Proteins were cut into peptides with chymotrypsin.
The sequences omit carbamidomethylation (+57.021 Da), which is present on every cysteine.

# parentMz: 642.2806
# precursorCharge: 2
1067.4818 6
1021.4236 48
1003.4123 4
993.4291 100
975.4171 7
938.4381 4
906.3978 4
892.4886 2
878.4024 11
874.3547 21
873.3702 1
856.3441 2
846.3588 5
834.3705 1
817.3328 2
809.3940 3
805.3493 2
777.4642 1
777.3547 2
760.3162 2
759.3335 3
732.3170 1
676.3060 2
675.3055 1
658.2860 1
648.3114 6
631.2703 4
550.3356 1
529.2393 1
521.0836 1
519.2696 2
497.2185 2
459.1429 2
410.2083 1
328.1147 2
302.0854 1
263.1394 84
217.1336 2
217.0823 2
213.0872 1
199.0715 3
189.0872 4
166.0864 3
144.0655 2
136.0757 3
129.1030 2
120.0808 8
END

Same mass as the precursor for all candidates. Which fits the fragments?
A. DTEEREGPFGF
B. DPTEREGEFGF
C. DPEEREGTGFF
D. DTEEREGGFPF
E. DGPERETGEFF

D; DTEEREGGFPF.

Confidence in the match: high
What each peak is:
m/z 166.0864: y1+
m/z 263.1394: y2+
m/z 410.2083: y3+
m/z 809.3940: y7+
m/z 938.4381: y8+
m/z 1067.4818: y9+
m/z 217.0823: b2+
m/z 631.2703: b5+
m/z 760.3162: b6+
m/z 817.3328: b7+
m/z 874.3547: b8+
m/z 1021.4236: b9+
m/z 199.0715: b2-H2O+
m/z 328.1147: b3-H2O+
m/z 856.3441: b8-H2O+
m/z 1003.4123: b9-H2O+
m/z 189.0872: a2+
m/z 732.3170: a6+
m/z 846.3588: a8+
m/z 993.4291: a9+
m/z 120.0808: imm F